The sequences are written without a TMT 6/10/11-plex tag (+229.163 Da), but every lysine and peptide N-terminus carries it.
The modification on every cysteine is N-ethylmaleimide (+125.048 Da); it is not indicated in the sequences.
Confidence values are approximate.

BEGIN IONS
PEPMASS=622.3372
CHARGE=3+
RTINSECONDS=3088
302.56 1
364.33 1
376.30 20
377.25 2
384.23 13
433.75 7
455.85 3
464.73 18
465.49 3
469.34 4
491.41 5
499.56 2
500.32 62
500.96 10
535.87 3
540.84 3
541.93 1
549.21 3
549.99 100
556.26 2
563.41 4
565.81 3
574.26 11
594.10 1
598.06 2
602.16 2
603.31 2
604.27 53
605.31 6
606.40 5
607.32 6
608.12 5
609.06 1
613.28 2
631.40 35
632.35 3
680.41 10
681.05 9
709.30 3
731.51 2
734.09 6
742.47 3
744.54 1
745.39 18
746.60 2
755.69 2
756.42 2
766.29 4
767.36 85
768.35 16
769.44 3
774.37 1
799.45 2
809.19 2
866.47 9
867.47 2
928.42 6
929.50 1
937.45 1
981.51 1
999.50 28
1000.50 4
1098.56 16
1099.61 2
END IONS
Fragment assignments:
376.30	y1
377.25	y1 13C
384.23	y3 2+
433.75	y4 2+
455.85	b7-H2O 2+
464.73	b7 2+
469.34	y5 2+
491.41	b8-H2O 2+
500.32	b8 2+
540.84	b9-H2O 2+
549.99	b9 2+
604.27	y2
605.31	y2 13C
631.40	b10 2+
742.47	b5
745.39	b11 2+
767.36	y3
768.35	y3 13C
799.45	b6
866.47	y4
867.47	y4 13C
928.42	b7
929.50	b7 13C
999.50	b8
1000.50	b8 13C
1098.56	b9
1099.61	b9 13C
Sequences that fit:
#1 LVNADGEAVYCK (99%)
Calculated mass: 1863.9806 Da
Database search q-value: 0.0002
Species: Mus musculus
Neutral mass: 1863.990 Da
Order not shown by the fragments: L1-D5

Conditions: The sample was sourced from Mus musculus. The digestion used trypsin. Fragmentation by CID; spectra measured on LTQ Orbitrap Velos. Fragment m/z values are accurate only to about 0.5.